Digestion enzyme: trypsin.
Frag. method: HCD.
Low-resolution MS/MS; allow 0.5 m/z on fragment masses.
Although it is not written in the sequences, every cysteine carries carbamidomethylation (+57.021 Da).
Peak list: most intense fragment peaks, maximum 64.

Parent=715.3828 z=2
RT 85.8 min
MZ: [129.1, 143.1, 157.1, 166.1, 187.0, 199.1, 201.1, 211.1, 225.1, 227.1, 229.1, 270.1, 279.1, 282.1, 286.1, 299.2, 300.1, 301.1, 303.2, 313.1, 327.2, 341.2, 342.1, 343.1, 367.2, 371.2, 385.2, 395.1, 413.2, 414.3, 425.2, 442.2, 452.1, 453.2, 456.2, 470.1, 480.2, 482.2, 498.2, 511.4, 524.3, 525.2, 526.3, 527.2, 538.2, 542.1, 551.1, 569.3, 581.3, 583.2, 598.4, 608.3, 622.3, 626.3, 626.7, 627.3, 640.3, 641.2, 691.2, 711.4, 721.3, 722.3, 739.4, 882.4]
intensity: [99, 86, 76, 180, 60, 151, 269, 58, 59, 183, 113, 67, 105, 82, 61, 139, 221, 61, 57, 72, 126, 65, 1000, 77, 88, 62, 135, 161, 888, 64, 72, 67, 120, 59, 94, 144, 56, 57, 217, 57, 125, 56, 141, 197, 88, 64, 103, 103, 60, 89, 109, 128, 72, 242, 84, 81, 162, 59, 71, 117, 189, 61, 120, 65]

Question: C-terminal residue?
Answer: Phenylalanine (F)

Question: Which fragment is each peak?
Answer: y1 +F at 166.1, y2 +I at 279.1, y6 at 691.2, b2 +EV at 229.1, b3 +A at 300.1, b4 +L at 413.2, b6 +GV at 569.3, b7 +G at 626.3, b8 +I at 739.4, b2-18 at 211.1, b3-18 at 282.1, b4-18 at 395.1, b7-18 at 608.3, b8-18 at 721.3, a2 at 201.1, a4 at 385.2, a5 at 442.2, a8 at 711.4, b4 M+1 at 414.3, b8-18 M+1 at 722.3

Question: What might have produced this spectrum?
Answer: EVALGVGIPEDAIF (confidence 99%)

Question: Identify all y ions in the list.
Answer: y1, y2 and y6.

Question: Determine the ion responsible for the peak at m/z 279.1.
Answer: The ion y2 accounts for m/z 279.1: the last 2 residues (IF), charge 1+.

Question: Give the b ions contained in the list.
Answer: b2, b3, b4, b6, b7 and b8.